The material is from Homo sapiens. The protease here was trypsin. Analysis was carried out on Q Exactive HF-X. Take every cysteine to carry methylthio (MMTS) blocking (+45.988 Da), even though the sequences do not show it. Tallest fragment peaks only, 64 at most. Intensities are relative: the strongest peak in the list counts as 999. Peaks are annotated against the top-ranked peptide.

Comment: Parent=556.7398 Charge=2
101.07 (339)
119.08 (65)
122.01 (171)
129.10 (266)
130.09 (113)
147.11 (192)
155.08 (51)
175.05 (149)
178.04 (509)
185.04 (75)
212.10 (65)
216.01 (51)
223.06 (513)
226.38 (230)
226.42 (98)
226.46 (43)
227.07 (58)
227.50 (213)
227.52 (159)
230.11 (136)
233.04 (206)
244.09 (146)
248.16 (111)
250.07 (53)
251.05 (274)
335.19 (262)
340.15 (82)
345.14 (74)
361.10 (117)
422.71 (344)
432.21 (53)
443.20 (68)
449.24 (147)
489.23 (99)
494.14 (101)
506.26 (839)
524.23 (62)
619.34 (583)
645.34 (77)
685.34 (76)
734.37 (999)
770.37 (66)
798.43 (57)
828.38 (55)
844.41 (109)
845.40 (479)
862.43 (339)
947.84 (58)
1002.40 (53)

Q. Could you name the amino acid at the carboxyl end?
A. K (lysine).

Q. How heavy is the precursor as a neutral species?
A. Multiplying (m/z − 1.00728) by 2 gives a neutral mass of 1111.465 Da.

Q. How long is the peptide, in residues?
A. 10 residues long.

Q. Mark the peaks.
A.
147.11: y1+ +K
248.16: y2+ +T
335.19: y3+ +S
449.24: y4+ +N
506.26: y5+ +G
619.34: y6+ +L
734.37: y7+ +D
862.43: y8+ +Q
251.05: b2+ +CT
494.14: b4+ +QD
129.10: y1-H2O+
130.09: y1-NH3+
489.23: y5-NH3+
844.41: y8-H2O+
845.40: y8-NH3+
422.71: y8-H2O++
233.04: b2-H2O+
361.10: b3-H2O+
122.01: a1+
223.06: a2+
212.10: internal-TQ-H2O
230.11: internal-TQ
244.09: internal-QD
345.14: internal-TQD
101.07: imm. Q

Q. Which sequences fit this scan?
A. CTQDLGNSTK
How sure: secure